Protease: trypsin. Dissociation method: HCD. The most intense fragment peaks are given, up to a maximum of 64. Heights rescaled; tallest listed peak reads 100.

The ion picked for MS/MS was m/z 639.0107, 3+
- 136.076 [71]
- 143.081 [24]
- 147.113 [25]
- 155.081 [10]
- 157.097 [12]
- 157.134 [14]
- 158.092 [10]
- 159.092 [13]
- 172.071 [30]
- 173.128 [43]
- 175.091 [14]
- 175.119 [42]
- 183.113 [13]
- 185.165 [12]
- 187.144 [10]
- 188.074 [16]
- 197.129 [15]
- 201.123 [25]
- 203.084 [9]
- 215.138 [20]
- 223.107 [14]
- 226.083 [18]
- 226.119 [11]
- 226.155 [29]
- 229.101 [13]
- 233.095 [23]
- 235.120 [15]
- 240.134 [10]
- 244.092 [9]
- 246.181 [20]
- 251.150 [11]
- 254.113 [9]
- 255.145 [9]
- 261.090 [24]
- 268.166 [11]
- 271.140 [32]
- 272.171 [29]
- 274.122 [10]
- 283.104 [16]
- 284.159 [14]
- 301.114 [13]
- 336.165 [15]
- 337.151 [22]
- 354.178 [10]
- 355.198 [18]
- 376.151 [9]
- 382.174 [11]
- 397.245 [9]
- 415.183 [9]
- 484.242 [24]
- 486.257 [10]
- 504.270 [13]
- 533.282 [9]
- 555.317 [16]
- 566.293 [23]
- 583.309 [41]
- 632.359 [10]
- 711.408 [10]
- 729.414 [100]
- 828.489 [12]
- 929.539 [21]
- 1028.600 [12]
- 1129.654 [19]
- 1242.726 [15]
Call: AAMENGVLTVTVPKEEVK
ID confidence: 0.99
Chemical formula: C83H143N21O28S | Intensity explained: 38% | Bond coverage: 12 of 17 | Measured neutral mass: 1914.010 Da | Order not fixed by the main ion series: E4-V7
Peak annotations:
  729.414 y6
  583.309 int. PKEEV
  271.140 int. NGV
  147.113 y1
  143.081 b2
  484.242 int. PKEE
  929.539 y8
  246.181 y2
  1129.654 y10
  355.198 int. PKE
  283.104 int. ENG-H2O
  1242.726 y11
  504.270 y4
  301.114 int. ENG
  1028.600 y9
  828.489 y7
  632.359 y5
  274.122 b3
  486.257 y4-H2O
  711.408 y6-H2O
  397.245 int. VTVP